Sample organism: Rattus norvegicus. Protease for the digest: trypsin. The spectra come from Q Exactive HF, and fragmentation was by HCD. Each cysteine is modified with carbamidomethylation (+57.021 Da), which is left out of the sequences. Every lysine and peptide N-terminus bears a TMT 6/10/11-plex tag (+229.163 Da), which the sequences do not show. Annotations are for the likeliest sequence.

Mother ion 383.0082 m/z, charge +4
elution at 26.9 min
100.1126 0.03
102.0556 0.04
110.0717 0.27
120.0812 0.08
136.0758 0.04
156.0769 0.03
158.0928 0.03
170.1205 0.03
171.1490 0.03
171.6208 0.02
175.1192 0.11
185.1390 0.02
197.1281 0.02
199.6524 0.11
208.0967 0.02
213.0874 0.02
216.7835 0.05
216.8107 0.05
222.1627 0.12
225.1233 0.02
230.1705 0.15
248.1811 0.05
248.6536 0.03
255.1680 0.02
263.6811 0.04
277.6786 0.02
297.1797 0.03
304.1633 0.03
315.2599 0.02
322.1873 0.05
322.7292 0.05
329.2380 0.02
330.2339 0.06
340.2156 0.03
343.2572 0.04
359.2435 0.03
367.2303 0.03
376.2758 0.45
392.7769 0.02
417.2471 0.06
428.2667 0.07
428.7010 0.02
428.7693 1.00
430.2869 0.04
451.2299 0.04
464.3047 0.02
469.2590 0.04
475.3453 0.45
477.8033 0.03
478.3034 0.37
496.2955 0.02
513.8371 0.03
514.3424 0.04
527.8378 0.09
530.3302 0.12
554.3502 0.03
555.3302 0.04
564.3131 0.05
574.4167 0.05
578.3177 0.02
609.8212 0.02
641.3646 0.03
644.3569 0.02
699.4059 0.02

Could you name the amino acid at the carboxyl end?
It is lysine (K).

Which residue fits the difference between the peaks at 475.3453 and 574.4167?
The observed gap, 99.0714, agrees with the residue mass of valine (V), 99.0684.

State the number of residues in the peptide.
It contains 8 residues.

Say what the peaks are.
376.2758,y1
475.3453,y2
574.4167,y3
322.7292,b2(2+)
428.7693,b4(2+)
478.3034,b5(2+)
527.8378,b6(2+)
213.0874,internal-PD
230.1705,cleaved tag

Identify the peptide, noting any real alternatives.
GKPDVVVK
How sure: 90%
Also possible: none close

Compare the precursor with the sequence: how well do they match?
Compared with the calculated m/z (383.0062), the error amounts to +5.2 ppm.

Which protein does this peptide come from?
Acetyl-CoA acetyltransferase, mitochondrial (Acat1, P17764), residues 241 to 248.

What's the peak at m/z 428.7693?
m/z 428.7693 represents b4(2+), namely the first 4 residues (GKPD), charge 2+.